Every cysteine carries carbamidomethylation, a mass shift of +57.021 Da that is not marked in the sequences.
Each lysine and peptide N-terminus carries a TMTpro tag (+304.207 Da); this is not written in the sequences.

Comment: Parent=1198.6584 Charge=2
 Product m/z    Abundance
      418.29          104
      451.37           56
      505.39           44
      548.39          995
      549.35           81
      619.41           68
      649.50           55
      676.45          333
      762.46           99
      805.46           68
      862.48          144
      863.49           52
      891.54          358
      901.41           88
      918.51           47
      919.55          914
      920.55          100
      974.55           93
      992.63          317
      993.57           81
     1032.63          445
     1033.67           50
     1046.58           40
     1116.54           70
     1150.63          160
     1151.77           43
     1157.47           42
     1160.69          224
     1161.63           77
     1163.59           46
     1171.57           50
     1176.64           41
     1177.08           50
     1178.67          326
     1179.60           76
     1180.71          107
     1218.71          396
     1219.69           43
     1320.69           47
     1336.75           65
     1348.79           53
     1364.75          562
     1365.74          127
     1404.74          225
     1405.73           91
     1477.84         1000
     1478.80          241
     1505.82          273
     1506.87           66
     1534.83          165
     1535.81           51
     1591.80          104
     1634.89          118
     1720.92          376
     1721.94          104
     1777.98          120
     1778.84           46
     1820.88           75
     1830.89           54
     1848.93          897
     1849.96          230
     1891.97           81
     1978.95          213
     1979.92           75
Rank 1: ISGSLETWWIGGEGAPK (confidence 0.99)
Calculated mass: 2395.3033 Da; Mass error: -0.4 ppm; Source protein: Uncharacterized protein (KY5_0722c, A0A291Q1W8); Species: Streptomyces formicae; Order taken from the database: G3-S4
Annotation:
y1: 451.37
y2: 548.39
y3: 619.41
y4: 676.45
y5: 805.46
y6: 862.48
y7: 919.55
y8: 1032.63
y9: 1218.71
y10: 1404.74
y11: 1505.82
y12: 1634.89
y15: 1891.97
y16: 1978.95
b1: 418.29
b2: 505.39
b4: 649.50
b5: 762.46
b6: 891.54
b7: 992.63
b8: 1178.67
b9: 1364.75
b10: 1477.84
b11: 1534.83
b12: 1591.80
b13: 1720.92
b14: 1777.98
b15: 1848.93
b7-H2O: 974.55
b8-H2O: 1160.69
b15-H2O: 1830.89
a8: 1150.63
a9: 1336.75
y2 isotope: 549.35
y7 isotope: 920.55
b7 isotope: 993.57
y8 isotope: 1033.67
b8-H2O isotope: 1161.63
b8 isotope: 1179.60
y9 isotope: 1219.69
b9 isotope: 1365.74
y10 isotope: 1405.73
b10 isotope: 1478.80
b11 isotope: 1535.81
b13 isotope: 1721.94
b14 isotope: 1778.84
b15 isotope: 1849.96
y16 isotope: 1979.92

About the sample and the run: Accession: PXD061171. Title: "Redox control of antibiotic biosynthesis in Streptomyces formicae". Origin (species): Streptomyces formicae. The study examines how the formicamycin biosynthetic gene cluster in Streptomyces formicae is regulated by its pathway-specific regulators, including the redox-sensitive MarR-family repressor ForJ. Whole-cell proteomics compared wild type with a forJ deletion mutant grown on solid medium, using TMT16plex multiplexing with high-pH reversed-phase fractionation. Sample conditions: material: whole-cell biomass; medium: SFM agar; time: 5 days growth. Protease used: trypsin. Instrument: Orbitrap Eclipse; fragmentation: CID. Fragment m/z values are accurate only to about 0.5.